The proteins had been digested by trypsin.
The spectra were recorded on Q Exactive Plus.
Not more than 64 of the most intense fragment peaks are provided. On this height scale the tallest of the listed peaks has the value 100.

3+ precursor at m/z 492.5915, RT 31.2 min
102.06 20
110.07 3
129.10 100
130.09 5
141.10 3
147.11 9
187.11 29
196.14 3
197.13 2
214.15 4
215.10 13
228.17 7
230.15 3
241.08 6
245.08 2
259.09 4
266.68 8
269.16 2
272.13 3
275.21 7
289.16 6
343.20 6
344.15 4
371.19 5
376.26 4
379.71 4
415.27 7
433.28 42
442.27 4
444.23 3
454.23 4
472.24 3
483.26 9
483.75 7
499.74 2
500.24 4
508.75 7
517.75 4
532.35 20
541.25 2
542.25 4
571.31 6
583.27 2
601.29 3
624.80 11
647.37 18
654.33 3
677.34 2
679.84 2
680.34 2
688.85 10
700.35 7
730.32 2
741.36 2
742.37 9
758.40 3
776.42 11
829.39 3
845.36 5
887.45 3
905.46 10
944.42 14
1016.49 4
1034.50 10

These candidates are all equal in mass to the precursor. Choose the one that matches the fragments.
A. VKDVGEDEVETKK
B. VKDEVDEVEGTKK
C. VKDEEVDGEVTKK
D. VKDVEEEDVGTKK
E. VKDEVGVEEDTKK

D
Series b and y, matched ions: 11 for A, 12 for B, 11 for C, 21 for D and 11 for E.

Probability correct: 0.99
Identified fragments: y1-H2O+ 129.10, y4+ 433.28, int(DV-CO) 187.11, Imm-E 102.06, y5+ 532.35, y6+ 647.37, b8+ 944.42, int(DV) 215.10, y11++ 624.80, y7+ 776.42, y12++ 688.85, y9+ 1034.50, y8+ 905.46, y1+ 147.11, y5++ 266.68, y2+ 275.21, b2+ 228.17, b6+ 700.35, y9-H2O++ 508.75, y4-H2O+ 415.27, b3+ 343.20, b5+ 571.31, int(EE-H2O) 241.08, y1-NH3+ 130.09, y7-H2O++ 379.71, int(EE) 259.09, b10-NH3++ 542.25, y9-H2O+ 1016.49, b4+ 442.27, int(DVE) 344.15, y9++ 517.75, y3+ 376.26, b11++ 601.29, int(TK) 230.15, int(KDVE) 472.24, y8-H2O++ 444.23, y7-H2O+ 758.40, b7+ 829.39, y8-H2O+ 887.45, int(DVG) 272.13, int(ED) 245.08, y12-NH3++ 680.34, y12-H2O++ 679.84